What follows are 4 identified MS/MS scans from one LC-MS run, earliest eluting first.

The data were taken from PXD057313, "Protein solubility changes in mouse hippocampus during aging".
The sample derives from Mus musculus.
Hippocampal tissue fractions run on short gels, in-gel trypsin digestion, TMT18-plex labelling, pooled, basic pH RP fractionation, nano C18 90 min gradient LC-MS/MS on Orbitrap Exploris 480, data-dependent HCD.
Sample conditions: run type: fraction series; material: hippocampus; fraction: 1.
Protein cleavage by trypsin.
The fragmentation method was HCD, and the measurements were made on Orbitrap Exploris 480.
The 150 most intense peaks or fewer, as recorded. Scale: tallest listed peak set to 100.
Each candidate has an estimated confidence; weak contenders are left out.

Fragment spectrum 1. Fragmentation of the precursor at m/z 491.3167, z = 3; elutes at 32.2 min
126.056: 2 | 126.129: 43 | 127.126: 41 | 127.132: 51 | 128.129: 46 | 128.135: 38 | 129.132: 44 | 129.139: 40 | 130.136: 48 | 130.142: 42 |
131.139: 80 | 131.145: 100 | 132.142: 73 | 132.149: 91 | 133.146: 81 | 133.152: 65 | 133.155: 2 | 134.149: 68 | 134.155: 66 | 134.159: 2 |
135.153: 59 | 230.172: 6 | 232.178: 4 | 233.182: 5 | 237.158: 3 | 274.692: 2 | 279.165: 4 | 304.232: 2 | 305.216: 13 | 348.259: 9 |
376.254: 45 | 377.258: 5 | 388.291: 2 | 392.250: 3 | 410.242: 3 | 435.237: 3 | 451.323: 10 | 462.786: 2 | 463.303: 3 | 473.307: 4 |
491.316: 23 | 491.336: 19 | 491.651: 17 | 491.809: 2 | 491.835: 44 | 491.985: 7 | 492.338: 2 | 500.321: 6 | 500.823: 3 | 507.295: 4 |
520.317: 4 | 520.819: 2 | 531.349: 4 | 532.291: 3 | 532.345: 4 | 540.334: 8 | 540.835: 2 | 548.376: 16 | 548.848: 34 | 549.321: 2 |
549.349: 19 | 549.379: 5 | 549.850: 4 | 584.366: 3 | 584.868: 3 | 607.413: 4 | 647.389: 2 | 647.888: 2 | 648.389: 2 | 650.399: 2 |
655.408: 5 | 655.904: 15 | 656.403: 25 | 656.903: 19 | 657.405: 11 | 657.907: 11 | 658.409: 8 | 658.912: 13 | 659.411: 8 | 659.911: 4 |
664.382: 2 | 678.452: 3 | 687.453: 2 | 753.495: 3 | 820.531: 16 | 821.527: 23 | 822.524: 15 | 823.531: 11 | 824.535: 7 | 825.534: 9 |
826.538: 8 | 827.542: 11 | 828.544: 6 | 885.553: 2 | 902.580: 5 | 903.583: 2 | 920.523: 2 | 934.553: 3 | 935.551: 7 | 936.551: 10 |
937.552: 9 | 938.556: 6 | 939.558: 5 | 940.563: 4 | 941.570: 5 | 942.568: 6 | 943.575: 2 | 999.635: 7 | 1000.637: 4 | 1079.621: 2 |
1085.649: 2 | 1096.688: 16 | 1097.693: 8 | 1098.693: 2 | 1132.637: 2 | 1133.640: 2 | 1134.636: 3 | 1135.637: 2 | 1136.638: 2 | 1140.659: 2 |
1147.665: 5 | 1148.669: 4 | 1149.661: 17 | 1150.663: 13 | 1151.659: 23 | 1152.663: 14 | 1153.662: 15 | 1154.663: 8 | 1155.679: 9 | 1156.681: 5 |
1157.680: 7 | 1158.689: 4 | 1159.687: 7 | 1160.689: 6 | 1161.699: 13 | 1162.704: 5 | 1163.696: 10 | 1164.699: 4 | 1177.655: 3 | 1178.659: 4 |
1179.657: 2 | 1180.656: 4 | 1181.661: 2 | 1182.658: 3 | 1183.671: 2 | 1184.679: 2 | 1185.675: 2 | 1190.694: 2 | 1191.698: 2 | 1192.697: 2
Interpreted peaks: 451.323 -> y1+, 548.376 -> y2+, 274.692 -> y2++, 902.580 -> y5+, 999.635 -> y6+, 500.321 -> y6++, 1096.688 -> y7+, 548.848 -> y7++, 376.254 -> b1+, 473.307 -> b2+, 462.786 -> b6++, 531.349 -> y2-NH3+, 687.453 -> y3-NH3+, 885.553 -> y5-NH3+, 540.334 -> y7-NH3++, 348.259 -> a1+, 491.316 -> precursor+++, 549.321 -> int(PPPTR), 305.216 -> intact tag, 126.129 -> reporter ion, 127.126 -> reporter ion, 127.132 -> reporter ion, 128.129 -> reporter ion, 128.135 -> reporter ion, 129.132 -> reporter ion, 129.139 -> reporter ion, 130.136 -> reporter ion, 130.142 -> reporter ion, 131.139 -> reporter ion, 131.145 -> reporter ion, 132.142 -> reporter ion, 132.149 -> reporter ion, 133.146 -> reporter ion, 133.152 -> reporter ion, 133.155 -> reporter ion, 134.149 -> reporter ion, 134.155 -> reporter ion, 134.159 -> reporter ion, 135.153 -> reporter ion, 377.258 -> b1+ isotope, 491.651 -> precursor+++ isotope, 491.985 -> precursor+++ 2nd isotope, 500.823 -> y6++ isotope, 540.835 -> y7-NH3++ isotope, 549.349 -> y7++ isotope, 549.850 -> y7++ 2nd isotope, 903.583 -> y5+ isotope, 1000.637 -> y6+ isotope, 1097.693 -> y7+ isotope, 1098.693 -> y7+ 2nd isotope
Likeliest peptide: [TMTpro]-APPPTRPK[TMTpro] (0.99)

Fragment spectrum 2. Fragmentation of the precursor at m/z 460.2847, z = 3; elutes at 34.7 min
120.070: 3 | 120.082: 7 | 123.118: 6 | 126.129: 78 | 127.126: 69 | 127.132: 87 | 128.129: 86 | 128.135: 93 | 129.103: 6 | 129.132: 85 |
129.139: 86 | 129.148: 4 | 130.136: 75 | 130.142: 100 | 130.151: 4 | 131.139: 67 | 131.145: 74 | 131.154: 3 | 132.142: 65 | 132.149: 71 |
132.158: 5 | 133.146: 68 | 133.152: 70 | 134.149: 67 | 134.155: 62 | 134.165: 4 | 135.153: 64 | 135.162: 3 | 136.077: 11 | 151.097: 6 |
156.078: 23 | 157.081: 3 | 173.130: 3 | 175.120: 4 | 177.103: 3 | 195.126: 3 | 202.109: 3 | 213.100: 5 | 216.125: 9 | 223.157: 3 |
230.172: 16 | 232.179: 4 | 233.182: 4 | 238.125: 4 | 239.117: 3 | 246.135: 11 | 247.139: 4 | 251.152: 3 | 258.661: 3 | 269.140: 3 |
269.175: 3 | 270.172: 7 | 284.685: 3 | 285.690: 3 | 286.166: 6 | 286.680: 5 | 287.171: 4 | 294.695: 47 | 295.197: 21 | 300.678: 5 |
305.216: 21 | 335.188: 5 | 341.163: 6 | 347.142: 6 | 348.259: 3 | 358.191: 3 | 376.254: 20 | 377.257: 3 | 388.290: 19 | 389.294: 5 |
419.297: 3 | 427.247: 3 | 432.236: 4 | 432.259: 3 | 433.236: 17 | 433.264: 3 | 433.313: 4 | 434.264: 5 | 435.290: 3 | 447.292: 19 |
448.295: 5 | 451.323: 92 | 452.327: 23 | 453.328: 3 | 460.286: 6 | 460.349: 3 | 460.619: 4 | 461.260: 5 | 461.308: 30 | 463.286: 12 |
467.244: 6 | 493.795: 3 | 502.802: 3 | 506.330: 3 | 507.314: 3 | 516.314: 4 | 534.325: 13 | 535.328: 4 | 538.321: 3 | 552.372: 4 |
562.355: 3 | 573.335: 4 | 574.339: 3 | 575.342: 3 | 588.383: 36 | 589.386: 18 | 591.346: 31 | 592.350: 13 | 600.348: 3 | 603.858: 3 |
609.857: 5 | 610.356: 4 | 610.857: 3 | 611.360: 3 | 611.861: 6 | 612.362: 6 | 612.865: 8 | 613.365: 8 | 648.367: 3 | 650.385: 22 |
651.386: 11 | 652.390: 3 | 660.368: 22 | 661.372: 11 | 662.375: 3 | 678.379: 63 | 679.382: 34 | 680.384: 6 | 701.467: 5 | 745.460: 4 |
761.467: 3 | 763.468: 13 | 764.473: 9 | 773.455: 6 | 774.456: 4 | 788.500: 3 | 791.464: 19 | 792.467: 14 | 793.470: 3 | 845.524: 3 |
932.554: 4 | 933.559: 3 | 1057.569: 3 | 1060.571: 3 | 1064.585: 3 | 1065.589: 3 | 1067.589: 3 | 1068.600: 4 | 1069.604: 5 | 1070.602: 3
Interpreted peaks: 451.323 -> y1+, 588.383 -> y2+, 294.695 -> y2++, 701.467 -> y3+, 788.500 -> y4+, 845.524 -> y5+, 932.554 -> y6+, 376.254 -> b1+, 447.292 -> b2+, 534.325 -> b3+, 591.346 -> b4+, 678.379 -> b5+, 791.464 -> b6+, 433.313 -> y1-H2O+, 516.314 -> b3-H2O+, 573.335 -> b4-H2O+, 660.368 -> b5-H2O+, 773.455 -> b6-H2O+, 348.259 -> a1+, 419.297 -> a2+, 506.330 -> a3+, 650.385 -> a5+, 763.468 -> a6+, 460.286 -> precursor+++, 223.157 -> int(LH-CO), 251.152 -> int(LH), 305.216 -> intact tag, 126.129 -> reporter ion, 127.126 -> reporter ion, 127.132 -> reporter ion, 128.129 -> reporter ion, 128.135 -> reporter ion, 129.132 -> reporter ion, 129.139 -> reporter ion, 130.136 -> reporter ion, 130.142 -> reporter ion, 131.139 -> reporter ion, 131.145 -> reporter ion, 132.142 -> reporter ion, 132.149 -> reporter ion, 133.146 -> reporter ion, 133.152 -> reporter ion, 134.149 -> reporter ion, 134.155 -> reporter ion, 135.153 -> reporter ion, 135.162 -> reporter ion, 295.197 -> y2++ isotope, 377.257 -> b1+ isotope, 448.295 -> b2+ isotope, 452.327 -> y1+ isotope, 453.328 -> y1+ 2nd isotope, 460.619 -> precursor+++ isotope, 535.328 -> b3+ isotope, 574.339 -> b4-H2O+ isotope, 589.386 -> y2+ isotope, 592.350 -> b4+ isotope, 651.386 -> a5+ isotope, 652.390 -> a5+ 2nd isotope, 661.372 -> b5-H2O+ isotope, 662.375 -> b5-H2O+ 2nd isotope, 679.382 -> b5+ isotope, 680.384 -> b5+ 2nd isotope, 764.473 -> a6+ isotope, 774.456 -> b6-H2O+ isotope, 792.467 -> b6+ isotope, 793.470 -> b6+ 2nd isotope, 933.559 -> y6+ isotope
Likeliest peptide: [TMTpro]-AASGSLHK[TMTpro] (0.99)

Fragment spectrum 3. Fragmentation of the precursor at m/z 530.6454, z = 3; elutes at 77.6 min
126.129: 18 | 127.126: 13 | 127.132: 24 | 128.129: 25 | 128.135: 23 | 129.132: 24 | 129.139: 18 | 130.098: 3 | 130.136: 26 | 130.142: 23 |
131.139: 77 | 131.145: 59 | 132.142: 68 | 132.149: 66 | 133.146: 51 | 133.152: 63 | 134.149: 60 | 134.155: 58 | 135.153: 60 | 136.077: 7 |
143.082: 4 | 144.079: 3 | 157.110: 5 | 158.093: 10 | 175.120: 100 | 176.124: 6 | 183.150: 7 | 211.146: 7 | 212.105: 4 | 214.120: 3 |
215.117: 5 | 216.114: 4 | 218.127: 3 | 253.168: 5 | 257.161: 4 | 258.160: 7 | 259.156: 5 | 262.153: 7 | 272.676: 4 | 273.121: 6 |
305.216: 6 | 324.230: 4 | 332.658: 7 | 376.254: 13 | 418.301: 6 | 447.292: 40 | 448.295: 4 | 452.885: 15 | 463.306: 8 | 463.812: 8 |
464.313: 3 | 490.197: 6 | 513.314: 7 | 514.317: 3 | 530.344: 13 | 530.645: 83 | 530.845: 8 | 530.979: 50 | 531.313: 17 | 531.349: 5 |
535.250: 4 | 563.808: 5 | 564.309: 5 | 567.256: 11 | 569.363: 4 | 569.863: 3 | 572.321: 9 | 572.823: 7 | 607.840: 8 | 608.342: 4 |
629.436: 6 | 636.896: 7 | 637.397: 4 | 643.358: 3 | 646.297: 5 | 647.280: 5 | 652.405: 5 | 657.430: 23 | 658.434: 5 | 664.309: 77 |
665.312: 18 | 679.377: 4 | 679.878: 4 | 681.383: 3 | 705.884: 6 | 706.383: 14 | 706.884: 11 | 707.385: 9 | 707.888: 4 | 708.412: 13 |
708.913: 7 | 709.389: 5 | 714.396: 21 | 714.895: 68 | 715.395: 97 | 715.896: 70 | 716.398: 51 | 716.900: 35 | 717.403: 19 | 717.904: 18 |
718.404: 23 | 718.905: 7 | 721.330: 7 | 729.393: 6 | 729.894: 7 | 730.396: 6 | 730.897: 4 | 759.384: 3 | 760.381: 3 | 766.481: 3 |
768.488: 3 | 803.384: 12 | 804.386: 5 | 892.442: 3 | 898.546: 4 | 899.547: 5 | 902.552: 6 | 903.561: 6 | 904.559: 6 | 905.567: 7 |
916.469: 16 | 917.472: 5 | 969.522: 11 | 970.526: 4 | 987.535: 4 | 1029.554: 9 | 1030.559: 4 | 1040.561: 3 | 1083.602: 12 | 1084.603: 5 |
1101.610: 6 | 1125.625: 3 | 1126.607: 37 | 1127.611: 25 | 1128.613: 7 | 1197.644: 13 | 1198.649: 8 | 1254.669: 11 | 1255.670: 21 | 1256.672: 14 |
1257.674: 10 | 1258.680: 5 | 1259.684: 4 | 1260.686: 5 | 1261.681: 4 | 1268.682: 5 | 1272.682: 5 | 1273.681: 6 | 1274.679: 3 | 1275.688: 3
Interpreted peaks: 175.120 -> y1+, 567.256 -> y5+, 664.309 -> y6+, 332.658 -> y6++, 572.321 -> y10++, 607.840 -> y11++, 376.254 -> b1+, 447.292 -> b2+, 657.430 -> b4+, 569.363 -> b9++, 708.412 -> b11++, 157.110 -> y1-H2O+, 158.093 -> y1-NH3+, 273.121 -> y2-NH3+, 646.297 -> y6-H2O+, 647.280 -> y6-NH3+, 803.384 -> y7-NH3+, 916.469 -> y8-NH3+, 1029.554 -> y9-NH3+, 1125.625 -> y10-H2O+, 1126.607 -> y10-NH3+, 563.808 -> y10-NH3++, 1197.644 -> y11-NH3+, 629.436 -> a4+, 530.645 -> precursor+++, 183.150 -> int(PL-CO), 211.146 -> int(PL), 212.105 -> int(PGG), 324.230 -> int(PLL), 490.197 -> int(PGGYD), 136.077 -> immonium Y, 305.216 -> intact tag, 126.129 -> reporter ion, 127.126 -> reporter ion, 127.132 -> reporter ion, 128.129 -> reporter ion, 128.135 -> reporter ion, 129.132 -> reporter ion, 129.139 -> reporter ion, 130.136 -> reporter ion, 130.142 -> reporter ion, 131.139 -> reporter ion, 131.145 -> reporter ion, 132.142 -> reporter ion, 132.149 -> reporter ion, 133.146 -> reporter ion, 133.152 -> reporter ion, 134.149 -> reporter ion, 134.155 -> reporter ion, 135.153 -> reporter ion, 176.124 -> y1+ isotope, 448.295 -> b2+ isotope, 530.979 -> precursor+++ isotope, 531.313 -> precursor+++ 2nd isotope, 564.309 -> y10-NH3++ isotope, 569.863 -> b9++ isotope, 572.823 -> y10++ isotope, 608.342 -> y11++ isotope, 658.434 -> b4+ isotope, 665.312 -> y6+ isotope, 708.913 -> b11++ isotope, 804.386 -> y7-NH3+ isotope, 917.472 -> y8-NH3+ isotope, 1030.559 -> y9-NH3+ isotope, 1127.611 -> y10-NH3+ isotope, 1128.613 -> y10-NH3+ 2nd isotope, 1198.649 -> y11-NH3+ isotope
Likeliest peptide: [TMTpro]-AAPLLRPGGYDR (0.99)

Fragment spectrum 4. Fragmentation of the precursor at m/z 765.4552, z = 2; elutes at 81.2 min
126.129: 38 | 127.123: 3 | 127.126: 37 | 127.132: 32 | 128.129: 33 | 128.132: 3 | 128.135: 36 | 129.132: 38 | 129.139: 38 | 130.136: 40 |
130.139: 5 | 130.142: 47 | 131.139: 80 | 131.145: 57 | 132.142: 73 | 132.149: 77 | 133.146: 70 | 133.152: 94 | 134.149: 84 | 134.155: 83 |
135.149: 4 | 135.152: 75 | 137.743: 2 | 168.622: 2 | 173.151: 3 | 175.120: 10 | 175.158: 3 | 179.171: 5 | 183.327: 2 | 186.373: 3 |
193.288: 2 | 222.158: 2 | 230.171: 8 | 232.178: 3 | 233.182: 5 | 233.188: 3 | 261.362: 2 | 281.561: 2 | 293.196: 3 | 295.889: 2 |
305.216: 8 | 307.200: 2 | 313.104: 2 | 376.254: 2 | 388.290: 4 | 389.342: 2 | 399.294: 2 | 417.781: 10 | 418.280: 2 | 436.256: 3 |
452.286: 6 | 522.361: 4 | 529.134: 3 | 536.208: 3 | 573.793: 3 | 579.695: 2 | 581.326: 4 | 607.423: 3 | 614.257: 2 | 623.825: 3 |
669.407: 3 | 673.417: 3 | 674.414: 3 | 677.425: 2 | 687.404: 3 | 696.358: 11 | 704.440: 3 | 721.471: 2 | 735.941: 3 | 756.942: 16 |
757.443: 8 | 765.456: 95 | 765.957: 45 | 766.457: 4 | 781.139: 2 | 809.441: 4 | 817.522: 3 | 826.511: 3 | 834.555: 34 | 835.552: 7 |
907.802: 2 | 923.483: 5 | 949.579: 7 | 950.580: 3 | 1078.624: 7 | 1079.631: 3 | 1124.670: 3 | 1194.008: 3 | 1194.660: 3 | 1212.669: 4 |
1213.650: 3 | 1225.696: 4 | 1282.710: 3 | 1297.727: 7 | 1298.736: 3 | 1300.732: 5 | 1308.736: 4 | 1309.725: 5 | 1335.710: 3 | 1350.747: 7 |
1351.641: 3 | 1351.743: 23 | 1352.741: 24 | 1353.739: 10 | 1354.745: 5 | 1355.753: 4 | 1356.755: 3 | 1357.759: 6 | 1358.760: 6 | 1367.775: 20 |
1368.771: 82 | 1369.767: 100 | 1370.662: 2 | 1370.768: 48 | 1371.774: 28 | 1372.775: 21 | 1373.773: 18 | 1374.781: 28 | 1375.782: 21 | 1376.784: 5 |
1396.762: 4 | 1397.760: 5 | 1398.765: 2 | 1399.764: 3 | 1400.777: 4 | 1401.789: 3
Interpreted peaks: 175.120 -> y1+, 607.423 -> y2+, 721.471 -> y3+, 834.555 -> y4+, 417.781 -> y4++, 949.579 -> y5+, 1078.624 -> y6+, 452.286 -> b1+, 581.326 -> b2+, 696.358 -> b3+, 809.441 -> b4+, 923.483 -> b5+, 704.440 -> y3-NH3+, 817.522 -> y4-NH3+, 756.942 -> precursor-NH3++, 765.456 -> precursor++, 305.216 -> intact tag, 126.129 -> reporter ion, 127.123 -> reporter ion, 127.126 -> reporter ion, 127.132 -> reporter ion, 128.129 -> reporter ion, 128.132 -> reporter ion, 128.135 -> reporter ion, 129.132 -> reporter ion, 129.139 -> reporter ion, 130.136 -> reporter ion, 130.139 -> reporter ion, 130.142 -> reporter ion, 131.139 -> reporter ion, 131.145 -> reporter ion, 132.142 -> reporter ion, 132.149 -> reporter ion, 133.146 -> reporter ion, 133.152 -> reporter ion, 134.149 -> reporter ion, 134.155 -> reporter ion, 135.149 -> reporter ion, 135.152 -> reporter ion, 418.280 -> y4++ isotope, 757.443 -> precursor-NH3++ isotope, 765.957 -> precursor++ isotope, 766.457 -> precursor++ 2nd isotope, 835.552 -> y4+ isotope, 950.580 -> y5+ isotope, 1079.631 -> y6+ isotope
Likeliest peptide: [TMTpro]-FEDLNK[TMTpro]R (0.99)